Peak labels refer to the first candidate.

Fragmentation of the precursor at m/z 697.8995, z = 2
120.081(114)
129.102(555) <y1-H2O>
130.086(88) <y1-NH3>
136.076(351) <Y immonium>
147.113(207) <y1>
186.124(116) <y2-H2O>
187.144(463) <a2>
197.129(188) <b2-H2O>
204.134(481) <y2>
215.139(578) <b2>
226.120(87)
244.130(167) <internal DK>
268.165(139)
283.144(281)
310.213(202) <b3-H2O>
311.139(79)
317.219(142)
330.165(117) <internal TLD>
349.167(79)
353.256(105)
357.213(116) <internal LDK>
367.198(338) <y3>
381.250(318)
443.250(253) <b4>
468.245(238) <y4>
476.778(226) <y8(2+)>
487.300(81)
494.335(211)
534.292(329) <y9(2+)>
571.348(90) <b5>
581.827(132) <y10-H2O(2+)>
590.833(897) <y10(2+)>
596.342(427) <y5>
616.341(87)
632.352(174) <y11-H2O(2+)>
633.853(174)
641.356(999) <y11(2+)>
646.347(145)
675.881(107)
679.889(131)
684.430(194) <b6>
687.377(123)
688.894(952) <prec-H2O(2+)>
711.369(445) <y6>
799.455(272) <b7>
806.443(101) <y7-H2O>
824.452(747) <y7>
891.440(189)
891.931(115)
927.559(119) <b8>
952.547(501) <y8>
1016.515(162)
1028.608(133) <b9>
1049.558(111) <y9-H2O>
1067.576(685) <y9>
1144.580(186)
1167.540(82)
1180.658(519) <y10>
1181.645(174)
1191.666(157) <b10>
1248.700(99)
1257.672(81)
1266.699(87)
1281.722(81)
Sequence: LTLDKLDKTYGK
Reliability: 99%
PTMs: none; Elemental formula: C63H107N15O20; Share of listed intensity explained: 78%; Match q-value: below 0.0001; Source protein: Protein RecA (recA, F0RHY0); Taxon: Cellulophaga lytica; Stretches of unproven order: none

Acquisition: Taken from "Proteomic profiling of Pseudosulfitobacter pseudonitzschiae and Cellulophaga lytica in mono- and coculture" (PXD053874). Organisms in this study: Cellulophaga lytica and Pseudosulfitobacter pseudonitzschiae. Experimental condition: material: cells from agar colonies; medium: RMAR agar (1.2% agar). The enzyme used for digestion was trypsin. Instrument: Orbitrap Exploris 480; fragmentation: HCD.